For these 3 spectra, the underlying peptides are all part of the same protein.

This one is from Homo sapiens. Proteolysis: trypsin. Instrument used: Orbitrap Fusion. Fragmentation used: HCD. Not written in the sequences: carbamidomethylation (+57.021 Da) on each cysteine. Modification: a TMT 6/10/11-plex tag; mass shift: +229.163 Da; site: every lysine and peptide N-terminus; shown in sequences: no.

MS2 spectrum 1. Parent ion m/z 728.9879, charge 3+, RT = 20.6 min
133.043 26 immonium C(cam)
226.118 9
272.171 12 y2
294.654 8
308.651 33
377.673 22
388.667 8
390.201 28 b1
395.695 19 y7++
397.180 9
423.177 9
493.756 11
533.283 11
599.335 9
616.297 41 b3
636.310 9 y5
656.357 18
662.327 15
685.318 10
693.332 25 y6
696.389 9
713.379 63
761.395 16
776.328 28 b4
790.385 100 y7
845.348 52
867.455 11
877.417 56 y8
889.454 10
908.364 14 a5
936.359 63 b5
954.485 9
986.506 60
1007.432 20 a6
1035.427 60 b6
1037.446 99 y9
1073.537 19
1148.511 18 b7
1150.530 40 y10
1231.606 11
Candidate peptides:
1. CPECCVICSPGSYNPR: secure
Likely also present: GPSAGGGPGSGTSPQVEWTAR (3+), giving y4 533.283, b5 599.335, b6 656.357, y5 662.327, b7 713.379, y6 761.395, b9 867.455, y7 889.454, b10 954.485, y8 986.506, y9 1073.537, y11 1231.606

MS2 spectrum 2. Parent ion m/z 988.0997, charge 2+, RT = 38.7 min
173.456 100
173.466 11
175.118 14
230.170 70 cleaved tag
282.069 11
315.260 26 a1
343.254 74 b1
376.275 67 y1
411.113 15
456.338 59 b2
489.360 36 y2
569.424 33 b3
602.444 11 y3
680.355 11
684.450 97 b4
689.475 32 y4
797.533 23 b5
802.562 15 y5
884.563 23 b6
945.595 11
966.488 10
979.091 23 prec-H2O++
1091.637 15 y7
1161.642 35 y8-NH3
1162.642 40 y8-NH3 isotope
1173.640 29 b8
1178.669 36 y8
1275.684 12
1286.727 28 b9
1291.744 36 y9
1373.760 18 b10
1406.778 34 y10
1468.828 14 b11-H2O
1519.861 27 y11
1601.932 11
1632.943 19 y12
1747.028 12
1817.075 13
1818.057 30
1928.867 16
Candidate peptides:
1. LLLDLSCEISLLK: secure

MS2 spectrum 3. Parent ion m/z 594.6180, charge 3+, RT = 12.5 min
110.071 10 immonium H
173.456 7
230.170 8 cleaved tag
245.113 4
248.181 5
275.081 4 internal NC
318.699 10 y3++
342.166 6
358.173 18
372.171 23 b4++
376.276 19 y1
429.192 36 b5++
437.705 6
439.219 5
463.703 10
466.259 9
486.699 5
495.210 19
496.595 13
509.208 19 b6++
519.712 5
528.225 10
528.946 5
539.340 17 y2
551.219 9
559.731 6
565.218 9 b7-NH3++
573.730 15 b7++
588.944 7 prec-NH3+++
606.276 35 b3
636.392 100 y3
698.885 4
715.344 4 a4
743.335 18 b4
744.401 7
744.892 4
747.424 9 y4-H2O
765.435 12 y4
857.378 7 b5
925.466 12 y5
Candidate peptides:
1. CTDHNCEPYK: secure

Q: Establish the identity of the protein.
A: Zona pellucida-binding protein 1 (ZPBP, Q9BS86).

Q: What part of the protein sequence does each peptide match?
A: LLLDLSCEISLLK (201-213), CTDHNCEPYK (248-257), CPECCVICSPGSYNPR (316-331).

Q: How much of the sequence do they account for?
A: Out of 351 residues, 39; that is 11%.